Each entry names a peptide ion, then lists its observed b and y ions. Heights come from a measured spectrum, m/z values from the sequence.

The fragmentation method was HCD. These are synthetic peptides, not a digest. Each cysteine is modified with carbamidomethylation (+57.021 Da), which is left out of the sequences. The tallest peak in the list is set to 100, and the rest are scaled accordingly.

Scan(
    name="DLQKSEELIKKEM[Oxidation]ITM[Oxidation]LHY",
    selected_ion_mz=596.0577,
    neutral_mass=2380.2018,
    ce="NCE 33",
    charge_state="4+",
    mz=np.array([182.081, 229.118, 243.140, 319.140, 340.657, 351.177, 357.177, 397.199, 415.698, 432.224, 472.240, 480.253, 485.272, 517.947, 530.280, 560.961, 572.304, 579.260, 599.286, 632.986, 650.669, 663.333, 675.685, 680.307, 701.346, 718.371, 719.875, 721.398, 734.050, 776.417, 793.391, 794.916, 830.389, 840.939, 943.473, 948.976]),
    rel=np.array([100, 69, 3, 83, 6, 3, 20, 3, 6, 14, 6, 11, 9, 20, 6, 9, 11, 17, 20, 17, 9, 57, 43, 40, 23, 23, 29, 11, 6, 14, 9, 6, 31, 9, 11, 14]),
    assignment=["y1", "b2", "b4++", "y2", "y5++", "b6++", "b3", "y6++", "b7++", "y3", "b8++", "y11+++", "b4", "y12+++", "b13+++", "y13+++", "b5", "y4", "y9++", "y15+++", "b16+++", "y10++", "y16+++", "y5", "b6", "y17+++", "y11++", "b12++", "b18+++", "y12++", "y6", "b13++", "b7", "y13++", "b8", "y15++"]
)

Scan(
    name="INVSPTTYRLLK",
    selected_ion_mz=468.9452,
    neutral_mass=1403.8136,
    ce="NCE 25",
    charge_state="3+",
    mz=np.array([147.113, 228.134, 260.197, 327.203, 447.774, 496.300, 539.816, 589.351, 629.861, 646.372, 692.445, 793.493, 894.541, 991.594, 1032.547, 1078.625, 1145.631]),
    rel=np.array([7, 37, 2, 4, 2, 100, 90, 82, 2, 95, 4, 7, 6, 21, 2, 11, 2]),
    assignment=["y1", "b2", "y2", "b3", "y7++", "y8++", "y9++", "y10++", "b11++", "y11++", "y5", "y6", "y7", "y8", "b9", "y9", "b10"]
)

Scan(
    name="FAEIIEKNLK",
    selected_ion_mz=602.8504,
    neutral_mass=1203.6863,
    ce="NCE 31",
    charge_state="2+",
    mz=np.array([147.113, 219.113, 260.197, 348.155, 372.734, 374.240, 429.276, 461.239, 493.798, 502.335, 529.316, 574.324, 631.377, 703.366, 744.461, 831.461, 857.545, 945.504, 986.588, 1057.625]),
    rel=np.array([26, 94, 8, 96, 6, 17, 17, 27, 43, 26, 56, 7, 51, 4, 100, 2, 53, 6, 48, 13]),
    assignment=["y1", "b2", "y2", "b3", "y6++", "y3", "y7++", "b4", "y8++", "y4", "y9++", "b5", "y5", "b6", "y6", "b7", "y7", "b8", "y8", "y9"]
)

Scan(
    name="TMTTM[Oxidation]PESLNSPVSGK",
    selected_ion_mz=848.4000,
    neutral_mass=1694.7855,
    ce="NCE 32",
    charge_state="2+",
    mz=np.array([147.113, 204.134, 233.095, 291.166, 334.143, 435.191, 487.287, 557.791, 574.320, 582.226, 631.308, 688.362, 801.446, 888.479, 1017.521, 1114.574, 1261.609, 1362.657, 1463.705]),
    rel=np.array([4, 6, 14, 17, 5, 3, 24, 7, 14, 3, 5, 9, 6, 13, 6, 100, 6, 3, 2]),
    assignment=["y1", "y2", "b2", "y3", "b3", "b4", "y5", "y11++", "y6", "b5", "y12++", "y7", "y8", "y9", "y10", "y11", "y12", "y13", "y14"]
)

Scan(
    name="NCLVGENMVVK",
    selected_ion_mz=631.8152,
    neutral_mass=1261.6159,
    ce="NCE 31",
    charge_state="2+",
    mz=np.array([147.113, 246.181, 275.081, 345.250, 388.165, 476.290, 487.233, 590.333, 719.376, 776.397, 875.466, 988.550]),
    rel=np.array([11, 11, 99, 9, 66, 5, 4, 11, 8, 100, 85, 50]),
    assignment=["y1", "y2", "b2", "y3", "b3", "y4", "b4", "y5", "y6", "y7", "y8", "y9"]
)

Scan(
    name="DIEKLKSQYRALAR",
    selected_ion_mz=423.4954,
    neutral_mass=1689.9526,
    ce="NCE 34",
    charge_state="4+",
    mz=np.array([175.119, 229.118, 246.156, 364.881, 375.224, 402.575, 430.277, 439.254, 445.274, 482.770, 488.288, 525.982, 546.817, 599.340, 603.359, 667.407, 731.928]),
    rel=np.array([12, 7, 2, 2, 10, 5, 6, 14, 31, 100, 52, 7, 85, 1, 96, 7, 4]),
    assignment=["y1", "b2", "y2", "y9+++", "y6++", "y10+++", "y4", "y7++", "y11+++", "y8++", "y12+++", "y13+++", "y9++", "b5", "y10++", "y11++", "y12++"]
)

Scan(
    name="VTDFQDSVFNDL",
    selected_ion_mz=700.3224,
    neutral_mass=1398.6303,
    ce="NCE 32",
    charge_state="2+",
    mz=np.array([132.102, 201.123, 247.129, 316.150, 361.172, 463.219, 508.240, 591.277, 706.304, 793.336, 892.405]),
    rel=np.array([69, 66, 100, 42, 34, 25, 33, 28, 21, 36, 35]),
    assignment=["y1", "b2", "y2", "b3", "y3", "b4", "y4", "b5", "b6", "b7", "b8"]
)

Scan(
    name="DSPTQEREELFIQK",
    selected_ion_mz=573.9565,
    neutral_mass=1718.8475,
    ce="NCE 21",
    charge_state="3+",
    mz=np.array([203.066, 535.324, 596.322, 660.351, 710.875, 759.402]),
    rel=np.array([22, 2, 8, 10, 14, 100]),
    assignment=["b2", "y4", "y9++", "y10++", "y11++", "y12++"]
)

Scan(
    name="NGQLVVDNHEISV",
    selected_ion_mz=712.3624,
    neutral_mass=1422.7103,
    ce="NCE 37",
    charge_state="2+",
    mz=np.array([118.086, 172.072, 205.118, 300.130, 413.214, 512.283, 584.304, 698.347, 813.374, 912.442, 1011.511, 1106.522, 1124.595]),
    rel=np.array([6, 24, 19, 100, 23, 3, 9, 3, 4, 10, 7, 3, 3]),
    assignment=["y1", "b2", "y2", "b3", "b4", "b5", "y5", "y6", "y7", "y8", "y9", "b10", "y10"]
)